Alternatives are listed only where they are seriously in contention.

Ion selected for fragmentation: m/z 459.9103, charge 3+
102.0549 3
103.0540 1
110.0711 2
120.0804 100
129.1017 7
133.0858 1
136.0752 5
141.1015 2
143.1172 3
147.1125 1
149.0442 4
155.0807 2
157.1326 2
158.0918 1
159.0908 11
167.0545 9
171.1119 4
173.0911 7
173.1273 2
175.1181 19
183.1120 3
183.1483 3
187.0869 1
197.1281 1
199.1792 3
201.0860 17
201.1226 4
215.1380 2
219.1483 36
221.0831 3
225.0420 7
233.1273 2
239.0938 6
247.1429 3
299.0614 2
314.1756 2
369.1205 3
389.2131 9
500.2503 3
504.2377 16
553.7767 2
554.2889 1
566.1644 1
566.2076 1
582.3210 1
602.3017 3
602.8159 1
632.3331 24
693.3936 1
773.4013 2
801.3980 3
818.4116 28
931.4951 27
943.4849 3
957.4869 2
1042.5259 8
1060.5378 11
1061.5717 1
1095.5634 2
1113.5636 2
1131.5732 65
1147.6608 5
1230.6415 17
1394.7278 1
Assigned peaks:
y1 175.12
y3 389.21
y4 504.24
y5 632.33
y6 818.41
y7 931.50
y8 1060.54
y9 1131.57
y10 1230.64
b2 247.14
b10++ 602.30
y1-NH3 158.09
y8-H2O 1042.53
y9-H2O 1113.56
a2 219.15
int. VA-CO 143.12
int. VA 171.11
int. AE-CO 173.09
int. AE 201.09
int. AELW 500.25
E immonium 102.05
F immonium 120.08
W immonium 159.09
Best hit: FVAELWKDVDR 99%
Chemical formula: C64H96N16O18; Monoisotopic mass: 1376.7089 Da; Precursor error: +0.2 ppm; Bonds covered: 9 of 10; Source protein: Myosin-10 (MYH10, P35580); Residues: 614-624; Organism: Homo sapiens; Precursor neutral mass: 1376.709 Da

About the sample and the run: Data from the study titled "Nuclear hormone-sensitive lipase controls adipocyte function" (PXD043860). The analysed material came from Homo sapiens. Proteins were cut into peptides with trypsin. Measurements were performed with Q Exactive as the instrument. Processing: isotope clusters collapsed and converted to charge 1; other peaks left as measured.